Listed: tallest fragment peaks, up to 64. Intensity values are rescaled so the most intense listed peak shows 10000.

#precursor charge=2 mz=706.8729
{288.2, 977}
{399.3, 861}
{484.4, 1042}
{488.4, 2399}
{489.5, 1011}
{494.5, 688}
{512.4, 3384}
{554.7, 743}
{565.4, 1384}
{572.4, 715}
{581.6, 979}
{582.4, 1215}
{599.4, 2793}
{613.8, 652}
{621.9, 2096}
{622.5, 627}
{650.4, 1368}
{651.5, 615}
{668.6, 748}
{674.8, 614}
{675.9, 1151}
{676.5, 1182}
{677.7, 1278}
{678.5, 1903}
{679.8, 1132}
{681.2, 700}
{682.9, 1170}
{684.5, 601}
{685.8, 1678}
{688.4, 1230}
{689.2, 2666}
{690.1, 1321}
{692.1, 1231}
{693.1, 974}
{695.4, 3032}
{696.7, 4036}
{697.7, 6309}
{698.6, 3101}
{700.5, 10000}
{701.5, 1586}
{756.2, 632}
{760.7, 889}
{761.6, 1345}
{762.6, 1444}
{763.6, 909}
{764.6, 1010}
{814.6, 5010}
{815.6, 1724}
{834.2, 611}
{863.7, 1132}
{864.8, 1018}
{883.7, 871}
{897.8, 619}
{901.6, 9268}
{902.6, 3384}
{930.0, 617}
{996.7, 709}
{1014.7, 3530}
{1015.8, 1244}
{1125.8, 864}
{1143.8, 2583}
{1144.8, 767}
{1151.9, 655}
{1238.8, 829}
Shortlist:
1) GLVELSNPDAELR	confident
Chemical formula: C60H101N17O22; Calculated monoisotopic mass: 1411.7307 Da; Precursor mass error: +0.4 ppm; Matched intensity: 57%
Annotated peaks:
288.2 y2
488.4 y4
700.5 y6
814.6 y7
901.6 y8
1014.7 y9
572.4 y10 2+
621.9 y11 2+
678.5 y12 2+
399.3 b4
512.4 b5
599.4 b6
1125.8 b11
1238.8 b12
494.5 b5-H2O
695.4 b7-H2O
484.4 a5
697.7 precursor-H2O 2+
489.5 y4 isotope
701.5 y6 isotope
815.6 y7 isotope
902.6 y8 isotope
1015.8 y9 isotope

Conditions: The biological source of the sample is Selaginella moellendorffii. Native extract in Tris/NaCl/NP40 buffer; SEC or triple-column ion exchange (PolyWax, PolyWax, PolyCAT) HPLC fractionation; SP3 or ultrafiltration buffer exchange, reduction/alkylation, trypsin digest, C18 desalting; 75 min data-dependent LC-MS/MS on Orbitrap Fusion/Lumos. Sample conditions: run type: fraction series; material: green tissue; extract: native protein extract, size exclusion chromatography; fraction: SEC fraction 12. The protein sample was treated with trypsin for digestion. The spectra were recorded on Orbitrap Fusion Lumos. Fragments were measured at unit resolution, so match them within 0.5 m/z.